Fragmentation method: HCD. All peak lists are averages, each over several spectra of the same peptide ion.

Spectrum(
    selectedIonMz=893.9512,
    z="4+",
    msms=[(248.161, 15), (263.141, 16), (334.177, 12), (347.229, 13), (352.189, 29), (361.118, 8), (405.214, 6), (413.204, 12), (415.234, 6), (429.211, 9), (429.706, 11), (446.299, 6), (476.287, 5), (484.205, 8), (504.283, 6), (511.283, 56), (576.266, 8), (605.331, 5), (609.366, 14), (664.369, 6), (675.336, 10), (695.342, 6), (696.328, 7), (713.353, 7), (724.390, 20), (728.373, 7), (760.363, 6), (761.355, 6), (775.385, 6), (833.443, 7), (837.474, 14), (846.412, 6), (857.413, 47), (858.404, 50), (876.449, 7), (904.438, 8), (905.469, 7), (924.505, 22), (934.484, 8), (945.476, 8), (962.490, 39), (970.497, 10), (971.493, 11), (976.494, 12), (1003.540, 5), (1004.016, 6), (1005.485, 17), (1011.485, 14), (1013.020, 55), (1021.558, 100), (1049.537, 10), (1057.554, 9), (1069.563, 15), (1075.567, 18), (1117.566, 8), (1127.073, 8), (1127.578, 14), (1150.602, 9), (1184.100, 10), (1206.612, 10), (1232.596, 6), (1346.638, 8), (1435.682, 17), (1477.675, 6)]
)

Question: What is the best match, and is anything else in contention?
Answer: {"LAVGYTLDELMNDITGGRTPASFEPSIDYVVTK": "very high, 99%"}

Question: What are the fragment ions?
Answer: 248.16 is y_2 | 263.14 is int YV | 347.23 is y_3 | 361.12 is int MND | 413.20 is int PSID | 446.30 is y_4 | 476.29 is a_5 | 504.28 is b_5 | 511.28 is y_9²⁺ | 576.27 is int PSIDY | 605.33 is b_6 | 609.37 is y_5 | 675.34 is int PSIDYV | 724.39 is y_6 | 728.37 is y_13²⁺ | 833.44 is b_8 | 837.47 is y_7 | 905.47 is y_16²⁺ | 924.51 is y_8 | 934.48 is a_9 | 962.49 is b_9 | 1003.54 is y_9-H2O | 1004.02 is y_19-H2O²⁺ | 1013.02 is y_19²⁺ | 1021.56 is y_9 | 1057.55 is b_10-H2O | 1069.56 is y_20²⁺ | 1075.57 is b_10 | 1127.07 is y_21²⁺ | 1127.58 is y_21²⁺ isotope | 1150.60 is y_10 | 1184.10 is y_22²⁺ | 1206.61 is b_11 | 1435.68 is b_13